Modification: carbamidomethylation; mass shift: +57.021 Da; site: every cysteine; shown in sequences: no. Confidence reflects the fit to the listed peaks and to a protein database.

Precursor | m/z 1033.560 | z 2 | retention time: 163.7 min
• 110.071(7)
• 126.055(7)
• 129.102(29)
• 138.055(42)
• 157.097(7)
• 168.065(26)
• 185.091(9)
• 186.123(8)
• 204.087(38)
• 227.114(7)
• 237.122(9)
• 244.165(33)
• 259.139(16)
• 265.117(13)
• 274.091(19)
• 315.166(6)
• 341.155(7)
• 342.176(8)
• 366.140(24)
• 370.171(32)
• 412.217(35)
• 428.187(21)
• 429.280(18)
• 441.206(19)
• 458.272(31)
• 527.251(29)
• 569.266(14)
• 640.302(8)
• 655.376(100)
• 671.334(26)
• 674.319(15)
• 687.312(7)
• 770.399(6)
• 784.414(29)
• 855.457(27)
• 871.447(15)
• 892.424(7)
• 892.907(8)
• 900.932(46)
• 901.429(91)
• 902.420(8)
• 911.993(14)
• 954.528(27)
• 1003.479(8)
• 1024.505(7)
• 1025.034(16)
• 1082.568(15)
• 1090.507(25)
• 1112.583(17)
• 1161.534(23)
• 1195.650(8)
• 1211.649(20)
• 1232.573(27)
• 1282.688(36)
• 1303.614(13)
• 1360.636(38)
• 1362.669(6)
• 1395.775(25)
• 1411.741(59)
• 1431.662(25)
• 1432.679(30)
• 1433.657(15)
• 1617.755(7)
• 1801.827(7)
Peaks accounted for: 129.102: y1-H2O, 244.165: y2, 315.166: b3, 412.217: internal PEGK, 429.280: y4, 655.376: y6, 671.334: b7, 770.399: y7, 784.414: b8, 855.457: b9, 871.447: y8, 911.993: b18++, 954.528: b10, 1025.034: parent-NH3++, 1082.568: b11, 1112.583: y10, 1195.650: b12, 1211.649: y11, 1282.688: y12, 1395.775: y13, 1411.741: b14
Sequence: KDAGEGLLAVQITDPEGKPK
ID confidence: 99%
Modified residues: none; Formula: C90H152N24O31; Theoretical neutral mass: 2065.1055 Da; Intensity explained: 41%; From protein: Filamin-A (FLNA, P21333); Residues: 1573-1592; Taxon: Homo sapiens

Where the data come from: organism=Homo sapiens. The spectra were recorded with HCD fragmentation.